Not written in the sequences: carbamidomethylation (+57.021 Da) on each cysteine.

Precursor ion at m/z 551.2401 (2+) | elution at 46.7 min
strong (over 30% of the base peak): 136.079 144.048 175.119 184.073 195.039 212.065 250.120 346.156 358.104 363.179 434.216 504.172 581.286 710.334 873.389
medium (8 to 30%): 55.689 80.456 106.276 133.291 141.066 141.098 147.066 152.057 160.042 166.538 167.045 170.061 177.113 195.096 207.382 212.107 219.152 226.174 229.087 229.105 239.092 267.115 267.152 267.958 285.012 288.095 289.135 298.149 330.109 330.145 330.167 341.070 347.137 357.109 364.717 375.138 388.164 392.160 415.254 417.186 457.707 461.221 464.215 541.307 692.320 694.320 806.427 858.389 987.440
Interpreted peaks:
y1	175.119
y3	363.179
y4	434.216
y5	581.286
y6	710.334
y7	873.389
y8	987.440
b3	392.160
y2-NH3	289.135
y3-NH3	346.156
y4-NH3	417.186
y6-H2O	692.320
b2-NH3	212.065
b4-NH3	504.172
Assignment: NNYEFAGMR [very high, 99%]
Modified residues: none; Theoretical neutral mass: 1100.4709 Da; Mass error: -4.8 ppm; Intensity explained: 37%; Precursor neutral mass: 1100.466 Da; Order not fixed by the main ion series: G7-M8

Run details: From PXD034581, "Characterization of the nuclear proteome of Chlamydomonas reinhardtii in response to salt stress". In terms of species, the sample is from Chlamydomonas reinhardtii. The protease used was trypsin. The measurements were made on maXis.